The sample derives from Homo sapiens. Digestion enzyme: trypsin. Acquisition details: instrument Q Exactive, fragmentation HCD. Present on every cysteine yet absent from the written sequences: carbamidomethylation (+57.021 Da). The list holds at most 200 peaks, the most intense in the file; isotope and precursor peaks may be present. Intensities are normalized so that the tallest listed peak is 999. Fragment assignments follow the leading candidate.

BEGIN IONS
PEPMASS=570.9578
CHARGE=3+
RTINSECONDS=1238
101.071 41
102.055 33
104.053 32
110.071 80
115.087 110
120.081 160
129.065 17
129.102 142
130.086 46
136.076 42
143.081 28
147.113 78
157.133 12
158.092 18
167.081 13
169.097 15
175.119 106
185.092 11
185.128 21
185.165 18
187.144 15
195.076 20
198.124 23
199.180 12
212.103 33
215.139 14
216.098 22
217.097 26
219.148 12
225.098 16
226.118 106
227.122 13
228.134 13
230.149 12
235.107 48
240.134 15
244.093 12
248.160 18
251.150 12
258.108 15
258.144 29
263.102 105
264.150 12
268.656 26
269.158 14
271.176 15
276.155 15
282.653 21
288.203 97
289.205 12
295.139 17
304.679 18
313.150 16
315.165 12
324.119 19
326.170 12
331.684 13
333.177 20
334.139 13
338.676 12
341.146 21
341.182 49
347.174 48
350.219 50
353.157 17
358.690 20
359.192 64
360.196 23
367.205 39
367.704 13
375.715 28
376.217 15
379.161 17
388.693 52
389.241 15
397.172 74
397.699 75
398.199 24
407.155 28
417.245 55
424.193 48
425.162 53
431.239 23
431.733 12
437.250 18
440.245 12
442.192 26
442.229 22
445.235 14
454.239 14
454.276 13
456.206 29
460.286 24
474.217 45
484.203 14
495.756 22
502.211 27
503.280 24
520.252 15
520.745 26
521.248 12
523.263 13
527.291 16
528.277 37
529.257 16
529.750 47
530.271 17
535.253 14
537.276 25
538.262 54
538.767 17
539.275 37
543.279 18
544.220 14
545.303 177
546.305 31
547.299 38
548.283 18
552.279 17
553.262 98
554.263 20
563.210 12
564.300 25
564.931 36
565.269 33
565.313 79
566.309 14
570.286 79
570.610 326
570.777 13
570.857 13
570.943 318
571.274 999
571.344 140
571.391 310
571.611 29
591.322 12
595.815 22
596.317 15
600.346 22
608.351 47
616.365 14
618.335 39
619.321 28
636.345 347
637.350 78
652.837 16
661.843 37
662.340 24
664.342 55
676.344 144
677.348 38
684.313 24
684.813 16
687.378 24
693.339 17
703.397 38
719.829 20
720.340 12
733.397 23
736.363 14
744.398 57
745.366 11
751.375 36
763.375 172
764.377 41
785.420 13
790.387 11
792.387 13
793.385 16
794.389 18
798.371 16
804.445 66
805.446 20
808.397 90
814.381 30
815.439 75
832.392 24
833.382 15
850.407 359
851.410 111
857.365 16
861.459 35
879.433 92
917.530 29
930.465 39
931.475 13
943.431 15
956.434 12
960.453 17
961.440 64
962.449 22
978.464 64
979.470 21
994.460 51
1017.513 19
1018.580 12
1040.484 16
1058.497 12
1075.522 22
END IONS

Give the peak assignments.
immonium Q = 101.07; immonium E = 102.06; immonium M = 104.05; immonium H = 110.07; y1-17 = 158.09; internal-AP = 169.10; y1 = 175.12; a2 = 185.17; internal-PQ-28 = 198.12; internal-SQ = 216.10; internal-HS = 225.10; internal-PQ = 226.12; internal-PQ M+1 = 227.12; internal-LH = 251.15; internal-QE = 258.11; y4-18^2 = 264.15; y2-17 = 271.18; y2 = 288.20; y2 M+1 = 289.21; internal-PQS-18 = 295.14; internal-PQS = 313.15; y5^2 = 338.68; b3 = 350.22; internal-HSQ = 353.16; b7-17^2 = 358.69; b7^2 = 367.21; b7^2 M+1 = 367.70; y3 = 417.25; internal-HSQA = 424.19; b4 = 437.25; y4-18 = 527.29; y4-17 = 528.28; y9-18^2 = 529.26; y9-17^2 = 529.75; y9^2 = 538.26; y9^2 M+1 = 538.77; y4 = 545.30; y4 M+1 = 546.31; b5-18 = 547.30; b5-17 = 548.28; b5 = 565.31; a6 = 608.35; b6-18 = 618.34; b6-17 = 619.32; b6 = 636.35; b6 M+1 = 637.35; y5 = 676.34; y5 M+1 = 677.35; b7 = 733.40; y6-18 = 745.37; y6 = 763.38; y6 M+1 = 764.38; y7-18 = 832.39; y7-17 = 833.38; y7 = 850.41; y7 M+1 = 851.41; b8 = 861.46; y8-18 = 960.45; y8-17 = 961.44; y8-17 M+1 = 962.45; y8 = 978.46; y8 M+1 = 979.47; b10-18 = 1017.51; y9-17 = 1058.50; y9 = 1075.52

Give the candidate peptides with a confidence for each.
VLHSQAPQSSMQEIR [high]
Likely co-fragmented peptide: FDAGSGM(ox)ATIR/2 at m/z 571.27, with b2 = 263.10; b3 = 334.14; y4 = 460.29; y6 = 664.34; y7 = 751.38; y8 = 808.40; y9 = 879.43; y10 = 994.46